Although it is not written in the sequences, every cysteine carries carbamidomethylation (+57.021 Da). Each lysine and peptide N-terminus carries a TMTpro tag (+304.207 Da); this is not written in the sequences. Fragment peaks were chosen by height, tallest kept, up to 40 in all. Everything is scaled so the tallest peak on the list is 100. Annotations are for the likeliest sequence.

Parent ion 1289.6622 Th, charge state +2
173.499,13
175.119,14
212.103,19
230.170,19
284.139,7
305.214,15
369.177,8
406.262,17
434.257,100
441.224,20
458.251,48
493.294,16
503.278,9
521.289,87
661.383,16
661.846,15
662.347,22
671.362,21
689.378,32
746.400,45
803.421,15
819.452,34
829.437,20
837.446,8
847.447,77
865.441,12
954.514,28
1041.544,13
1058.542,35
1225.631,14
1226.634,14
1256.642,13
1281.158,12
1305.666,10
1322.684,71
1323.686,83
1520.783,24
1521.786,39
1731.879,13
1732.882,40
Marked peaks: y1 +R = 175.12 | y3 +PW = 458.25 | y6 +GGV = 671.36 | y9 +PSV = 954.51 | y10 +S = 1041.54 | y12 +PS = 1225.63 | y13 +P = 1322.68 | y13^2 = 661.85 | y15 +PT = 1520.78 | y17 +PN = 1731.88 | b1 +E = 434.26 | b2 +S = 521.29 | b4 +PA = 689.38 | b5 +G = 746.40 | b6 +T = 847.45 | b8 +PN = 1058.54 | b10 +PT = 1256.64 | y3-NH3 = 441.22 | y13-NH3 = 1305.67 | b2-H2O = 503.28 | b6-H2O = 829.44 | a1 = 406.26 | a2 = 493.29 | a4 = 661.38 | a6 = 819.45 | p-NH3^2 = 1281.16 | internal PN = 212.10 | internal PW = 284.14 | internal PPSS = 369.18 | tag ion = 305.21 | y13^2 isotope = 662.35 | y12 isotope = 1226.63 | y13 isotope = 1323.69 | y15 isotope = 1521.79
Best match: ESPAGTPNPTPPSSPSVGGVPWR - secure, 99%
Mods: only the fixed ones
Elemental formula: C108[13C]7H177N29[15N]2O36
Calculated mass: 2577.3148 Da
Error: -1.9 ppm
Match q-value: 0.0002
Taxon: Rattus norvegicus
Measured neutral mass: 2577.310 Da
Order not shown by the fragments: P3-A4, P7-N8, P9-T10, P12-S13, P15-V17, G18-V20, P21-W22

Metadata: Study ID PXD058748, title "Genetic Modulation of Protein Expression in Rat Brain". Sample species: Rattus norvegicus. The sample: material: whole brain. The sample was digested using trypsin. Spectra from Orbitrap Fusion, fragmentation method HCD.